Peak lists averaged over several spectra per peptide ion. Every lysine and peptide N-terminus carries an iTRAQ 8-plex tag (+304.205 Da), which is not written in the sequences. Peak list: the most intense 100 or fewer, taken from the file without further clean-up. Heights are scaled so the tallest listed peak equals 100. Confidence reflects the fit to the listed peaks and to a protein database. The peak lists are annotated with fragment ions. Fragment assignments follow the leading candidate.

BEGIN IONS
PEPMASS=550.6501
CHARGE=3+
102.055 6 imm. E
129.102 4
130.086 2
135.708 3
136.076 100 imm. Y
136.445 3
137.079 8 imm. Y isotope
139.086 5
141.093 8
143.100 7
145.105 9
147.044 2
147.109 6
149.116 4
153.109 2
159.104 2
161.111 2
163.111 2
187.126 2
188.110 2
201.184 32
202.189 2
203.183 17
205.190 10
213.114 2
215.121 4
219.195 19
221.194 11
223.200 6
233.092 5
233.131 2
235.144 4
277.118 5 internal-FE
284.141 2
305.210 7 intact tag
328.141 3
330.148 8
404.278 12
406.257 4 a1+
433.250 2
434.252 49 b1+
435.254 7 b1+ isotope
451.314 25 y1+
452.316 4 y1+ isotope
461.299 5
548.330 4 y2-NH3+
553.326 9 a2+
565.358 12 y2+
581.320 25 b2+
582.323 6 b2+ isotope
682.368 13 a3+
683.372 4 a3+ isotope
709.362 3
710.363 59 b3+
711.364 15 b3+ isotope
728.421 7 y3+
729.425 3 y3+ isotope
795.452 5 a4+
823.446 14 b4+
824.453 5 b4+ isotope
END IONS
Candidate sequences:
* EFELVYNK, probability 0.99
Modified residues: only the fixed ones; Intensity explained: 65%; Protein: ATP synthase subunit delta, chloroplastic (ATPD, Q9SSS9); Position in protein: 141-148; Species: Arabidopsis thaliana; Residues whose order the peaks leave open: none

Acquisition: Species: Arabidopsis thaliana. Acquired with HCD fragmentation.